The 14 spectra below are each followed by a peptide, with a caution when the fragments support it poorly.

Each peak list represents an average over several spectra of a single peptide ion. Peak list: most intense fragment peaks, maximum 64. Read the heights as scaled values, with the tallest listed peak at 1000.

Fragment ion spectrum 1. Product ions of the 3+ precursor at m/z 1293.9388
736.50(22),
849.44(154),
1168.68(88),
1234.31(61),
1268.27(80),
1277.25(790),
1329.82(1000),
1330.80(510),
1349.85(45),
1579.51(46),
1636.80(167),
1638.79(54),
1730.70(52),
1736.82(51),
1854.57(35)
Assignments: 736.50 b5, 849.44 b6, 1329.82 b10, 1330.80 b10+i, 1579.51 b27-18^2, 1636.80 y15
Interpretation: (+304.21)-VSTGSIFGIYSPNDEC(+57.02)IVDDSDDISALGSEEQR
Probability correct: 0.60

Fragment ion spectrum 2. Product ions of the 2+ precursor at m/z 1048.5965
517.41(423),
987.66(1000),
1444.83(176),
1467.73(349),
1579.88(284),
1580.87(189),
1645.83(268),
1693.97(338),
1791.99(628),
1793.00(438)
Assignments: 517.41 b2, 987.66 b7, 1579.88 y12, 1580.87 y12+i, 1645.83 b13
Interpretation: (+304.21)-VLLGGGWPEMVMAK(+304.21)
Probability correct: 0.60

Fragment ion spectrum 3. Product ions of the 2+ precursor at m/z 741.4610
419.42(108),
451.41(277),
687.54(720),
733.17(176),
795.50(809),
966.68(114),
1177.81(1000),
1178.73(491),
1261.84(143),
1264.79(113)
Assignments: 451.41 y1, 687.54 b4, 795.50 y5
Interpretation: (+304.21)-IVAVGTDAK(+304.21)
Probability correct: 0.90

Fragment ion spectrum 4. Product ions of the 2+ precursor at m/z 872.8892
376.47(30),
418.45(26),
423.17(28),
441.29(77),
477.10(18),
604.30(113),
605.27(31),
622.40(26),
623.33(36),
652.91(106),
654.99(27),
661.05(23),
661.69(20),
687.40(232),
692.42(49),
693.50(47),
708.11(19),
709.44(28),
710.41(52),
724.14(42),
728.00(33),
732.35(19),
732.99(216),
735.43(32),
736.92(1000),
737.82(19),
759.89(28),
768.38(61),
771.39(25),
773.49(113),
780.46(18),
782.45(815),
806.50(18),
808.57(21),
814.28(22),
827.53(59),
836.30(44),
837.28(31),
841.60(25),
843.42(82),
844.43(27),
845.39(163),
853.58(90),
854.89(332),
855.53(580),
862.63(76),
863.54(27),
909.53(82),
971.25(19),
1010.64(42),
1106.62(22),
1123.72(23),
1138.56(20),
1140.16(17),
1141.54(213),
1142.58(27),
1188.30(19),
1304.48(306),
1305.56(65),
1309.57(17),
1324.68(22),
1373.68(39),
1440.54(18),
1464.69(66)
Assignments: 376.47 b1, 423.17 y3-18, 441.29 y3, 604.30 y4, 605.27 y4+i, 735.43 y5, 780.46 b5, 836.30 y6, 909.53 b6, 1010.64 b7, 1123.72 b8-18, 1141.54 b8, 1142.58 b8+i, 1304.48 b9, 1305.56 b9+i, 1464.69 b10
Interpretation: (+304.21)-ATSESETMYC(+57.02)VY
Probability correct: 0.90

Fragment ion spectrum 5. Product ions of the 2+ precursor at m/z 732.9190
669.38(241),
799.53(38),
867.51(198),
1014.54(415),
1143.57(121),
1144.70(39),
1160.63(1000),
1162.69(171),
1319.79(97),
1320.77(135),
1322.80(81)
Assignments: 867.51 b5, 1014.54 b6
Interpretation: (+304.21)-FTDAQFK(+304.21)
Probability correct: 0.90

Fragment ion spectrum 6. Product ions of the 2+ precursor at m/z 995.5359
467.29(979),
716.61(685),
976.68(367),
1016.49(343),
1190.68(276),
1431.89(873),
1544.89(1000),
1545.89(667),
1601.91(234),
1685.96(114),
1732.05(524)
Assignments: 1016.49 y9, 1431.89 b10, 1544.89 b11, 1545.89 b11+i, 1601.91 b12
Interpretation: (+304.21)-QLEDIASQLELGEIQ
Probability correct: 0.90

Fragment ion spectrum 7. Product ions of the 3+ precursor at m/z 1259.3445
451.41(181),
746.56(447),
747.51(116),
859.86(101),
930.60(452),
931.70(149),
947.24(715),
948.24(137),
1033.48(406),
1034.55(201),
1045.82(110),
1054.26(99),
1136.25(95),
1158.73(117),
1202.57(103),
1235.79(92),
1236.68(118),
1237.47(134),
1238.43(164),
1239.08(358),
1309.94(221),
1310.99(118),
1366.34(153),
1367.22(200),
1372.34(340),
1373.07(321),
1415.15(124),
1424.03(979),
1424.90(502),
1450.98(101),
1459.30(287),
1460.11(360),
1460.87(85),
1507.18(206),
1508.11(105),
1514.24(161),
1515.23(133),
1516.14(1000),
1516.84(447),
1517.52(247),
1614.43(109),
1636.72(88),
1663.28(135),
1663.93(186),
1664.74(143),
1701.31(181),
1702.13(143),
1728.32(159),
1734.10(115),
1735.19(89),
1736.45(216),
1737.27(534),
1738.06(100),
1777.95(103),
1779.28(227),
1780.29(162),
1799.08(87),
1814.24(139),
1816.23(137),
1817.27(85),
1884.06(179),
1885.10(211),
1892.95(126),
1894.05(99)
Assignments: 451.41 y1, 746.56 y4, 747.51 y4+i, 859.86 y5, 930.60 y6, 931.70 y6+i, 947.24 b14^2, 1033.48 b7, 1034.55 b7+i, 1045.82 y7, 1054.26 b16^2, 1158.73 y8, 1309.94 b20^2, 1366.34 b21^2, 1372.34 y21^2, 1424.03 b22^2, 1459.30 b23^2, 1514.24 y24^2, 1516.14 b24^2, 1663.28 b27^2, 1701.31 y27^2, 1777.95 b13, 1884.06 y14, 1885.10 y14+i, 1892.95 b14, 1894.05 b14+i
Interpretation: (+304.21)-AIC(+57.02)TPADYNTRPLDTIYSNFIDALPVVK(+304.21)
Probability correct: 0.99

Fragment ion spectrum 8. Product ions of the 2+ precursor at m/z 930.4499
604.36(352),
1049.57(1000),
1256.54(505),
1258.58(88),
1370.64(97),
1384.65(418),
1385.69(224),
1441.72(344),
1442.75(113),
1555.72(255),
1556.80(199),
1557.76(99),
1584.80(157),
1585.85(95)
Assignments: 604.36 b3, 1049.57 b8, 1256.54 y12, 1384.65 b11, 1385.69 b11+i, 1584.80 b13, 1585.85 b13+i
Interpretation: (+304.21)-DAISSGVDGYDAETR
Probability correct: 0.90

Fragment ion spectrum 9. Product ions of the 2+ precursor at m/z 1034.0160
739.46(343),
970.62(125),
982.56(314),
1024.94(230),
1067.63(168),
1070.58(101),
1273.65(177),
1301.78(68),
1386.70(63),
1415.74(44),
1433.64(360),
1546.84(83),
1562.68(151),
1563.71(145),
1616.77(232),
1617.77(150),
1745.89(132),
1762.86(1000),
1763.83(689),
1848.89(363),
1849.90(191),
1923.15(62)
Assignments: 739.46 y4, 970.62 a6, 982.56 y6, 1024.94 precursor-18^2, 1067.63 b7-18, 1273.65 y9, 1415.74 y10-18, 1433.64 y10, 1562.68 y11, 1563.71 y11+i, 1616.77 b12, 1617.77 b12+i
Interpretation: (+304.21)-SLEC(+57.02)GFSGWGC(+57.02)AK(+304.21)
Probability correct: 0.99

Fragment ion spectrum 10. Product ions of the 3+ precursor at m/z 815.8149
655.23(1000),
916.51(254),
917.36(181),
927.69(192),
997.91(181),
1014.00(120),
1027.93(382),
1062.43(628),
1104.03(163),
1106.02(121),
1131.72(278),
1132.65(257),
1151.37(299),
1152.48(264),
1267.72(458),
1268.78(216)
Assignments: 916.51 b12^2, 997.91 b13^2, 1027.93 y13^2, 1267.72 y8, 1268.78 y8+i
Interpretation: (+304.21)-SGPAEK(+304.21)PMIVVNYK(+304.21)
Probability correct: 0.90

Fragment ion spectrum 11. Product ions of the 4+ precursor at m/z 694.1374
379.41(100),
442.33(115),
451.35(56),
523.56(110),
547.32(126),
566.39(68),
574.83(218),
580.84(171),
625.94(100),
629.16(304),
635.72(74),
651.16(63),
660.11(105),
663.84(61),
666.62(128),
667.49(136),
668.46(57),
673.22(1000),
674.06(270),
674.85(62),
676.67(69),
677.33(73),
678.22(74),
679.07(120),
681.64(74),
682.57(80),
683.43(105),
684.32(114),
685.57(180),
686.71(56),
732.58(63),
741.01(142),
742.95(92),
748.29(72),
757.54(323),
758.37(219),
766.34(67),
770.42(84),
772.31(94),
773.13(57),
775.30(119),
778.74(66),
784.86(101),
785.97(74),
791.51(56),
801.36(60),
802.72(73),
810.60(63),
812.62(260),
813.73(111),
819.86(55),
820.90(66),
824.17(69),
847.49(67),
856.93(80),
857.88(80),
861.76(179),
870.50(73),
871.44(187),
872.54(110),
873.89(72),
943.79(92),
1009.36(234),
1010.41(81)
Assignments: 379.41 y7^2, 442.33 b1, 547.32 b9^3, 660.11 y6 or y12^2, 673.22 b12^3, 757.54 y7, 784.86 b8^2, 871.44 y8, 872.54 y8+i, 1009.36 b12^2
Interpretation: (+304.21)-HPC(+57.02)K(+304.21)PLLIATYNPEEGAVR
Probability correct: 0.99

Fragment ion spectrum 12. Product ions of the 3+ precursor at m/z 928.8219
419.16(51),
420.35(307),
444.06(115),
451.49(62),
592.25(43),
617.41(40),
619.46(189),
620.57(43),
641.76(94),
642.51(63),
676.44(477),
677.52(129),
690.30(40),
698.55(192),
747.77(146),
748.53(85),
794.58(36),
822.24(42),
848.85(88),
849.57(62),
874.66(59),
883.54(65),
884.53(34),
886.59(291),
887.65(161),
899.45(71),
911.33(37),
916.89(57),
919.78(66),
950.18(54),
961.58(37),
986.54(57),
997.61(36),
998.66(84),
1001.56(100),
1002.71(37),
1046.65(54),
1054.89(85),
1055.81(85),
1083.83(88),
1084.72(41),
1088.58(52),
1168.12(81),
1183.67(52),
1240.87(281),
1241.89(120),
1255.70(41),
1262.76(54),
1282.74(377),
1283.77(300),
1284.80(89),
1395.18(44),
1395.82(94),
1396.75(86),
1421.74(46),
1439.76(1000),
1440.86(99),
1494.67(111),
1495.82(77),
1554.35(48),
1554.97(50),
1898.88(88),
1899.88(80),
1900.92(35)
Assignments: 419.16 b1, 444.06 y6^2, 451.49 y1, 619.46 y3, 620.57 y3+i, 641.76 b10^2, 676.44 y4, 677.52 y4+i, 690.30 b4, 698.55 b11^2, 848.85 b14^2, 883.54 b15-18^2, 886.59 y6, 887.65 y6+i, 950.18 b16^2, 997.61 b7, 998.66 b17^2, 1001.56 y7, 1002.71 y7+i, 1054.89 b18^2, 1083.83 b19^2, 1088.58 y8, 1282.74 b10, 1283.77 b10+i, 1395.82 b11, 1396.75 b11+i, 1494.67 b12, 1495.82 b12+i, 1898.88 b16, 1899.88 b16+i
Interpretation: (+304.21)-NAAEGSYDAVIVDSSDPIGPAK(+304.21)
Probability correct: 0.99

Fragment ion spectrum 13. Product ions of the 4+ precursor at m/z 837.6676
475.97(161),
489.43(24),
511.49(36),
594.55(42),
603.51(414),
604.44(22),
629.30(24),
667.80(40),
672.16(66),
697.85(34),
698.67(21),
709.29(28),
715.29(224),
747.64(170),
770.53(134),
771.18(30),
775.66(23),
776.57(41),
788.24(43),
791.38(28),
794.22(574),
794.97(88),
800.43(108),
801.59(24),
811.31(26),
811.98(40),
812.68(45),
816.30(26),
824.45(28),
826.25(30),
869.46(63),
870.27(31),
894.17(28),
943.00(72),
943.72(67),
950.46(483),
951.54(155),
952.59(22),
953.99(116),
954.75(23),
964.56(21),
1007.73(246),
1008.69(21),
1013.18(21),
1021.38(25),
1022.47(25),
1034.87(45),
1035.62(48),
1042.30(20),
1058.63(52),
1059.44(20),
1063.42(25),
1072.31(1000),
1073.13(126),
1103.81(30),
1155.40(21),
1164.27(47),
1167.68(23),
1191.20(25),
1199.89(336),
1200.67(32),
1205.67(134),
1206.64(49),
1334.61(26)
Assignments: 475.97 y8^2, 603.51 y11^2, 667.80 y12^2, 747.64 b9^2, 943.00 b12^2, 950.46 y8, 951.54 y8+i, 1007.73 b13^2, 1021.38 y9, 1072.31 b14^2, 1164.27 b16^2, 1199.89 b17^2, 1205.67 y11, 1206.64 y11+i, 1334.61 y12
Interpretation: (+304.21)-K(+304.21)ETSSGPVVEDFEEPSAPSNYNEAR
Probability correct: 0.99

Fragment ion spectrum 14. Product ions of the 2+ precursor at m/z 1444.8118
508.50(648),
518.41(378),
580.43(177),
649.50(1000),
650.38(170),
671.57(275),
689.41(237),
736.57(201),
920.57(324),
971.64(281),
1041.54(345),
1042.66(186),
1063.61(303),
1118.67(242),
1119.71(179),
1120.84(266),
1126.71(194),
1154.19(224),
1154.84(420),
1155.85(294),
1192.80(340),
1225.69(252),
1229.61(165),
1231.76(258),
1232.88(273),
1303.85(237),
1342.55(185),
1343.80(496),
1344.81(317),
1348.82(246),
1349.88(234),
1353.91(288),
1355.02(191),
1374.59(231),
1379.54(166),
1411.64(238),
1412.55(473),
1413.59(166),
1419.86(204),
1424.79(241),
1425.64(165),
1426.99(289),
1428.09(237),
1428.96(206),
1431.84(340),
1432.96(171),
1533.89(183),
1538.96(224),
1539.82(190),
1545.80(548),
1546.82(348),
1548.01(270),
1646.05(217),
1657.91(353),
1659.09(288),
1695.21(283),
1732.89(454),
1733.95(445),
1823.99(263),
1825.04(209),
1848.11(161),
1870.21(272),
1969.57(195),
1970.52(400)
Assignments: 508.50 y2, 518.41 b2, 649.50 b3, 650.38 b3+i, 736.57 y4, 920.57 y6, 971.64 b7, 1118.67 b8 or y8, 1120.84 y19^2, 1231.76 b9, 1343.80 y10, 1344.81 y10+i, 1431.84 b11, 1432.96 b11+i, 1545.80 b12, 1546.82 b12+i, 1657.91 y13, 1659.09 y13+i, 1870.21 b15
Interpretation: (+304.21)-VNMPPGAFIAENPQVVALLDGK(+304.21)
Probability correct: 0.99

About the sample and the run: Sample organism: Arabidopsis thaliana. Spectra were acquired by CID fragmentation. Expect fragment mass errors of up to 0.5 m/z.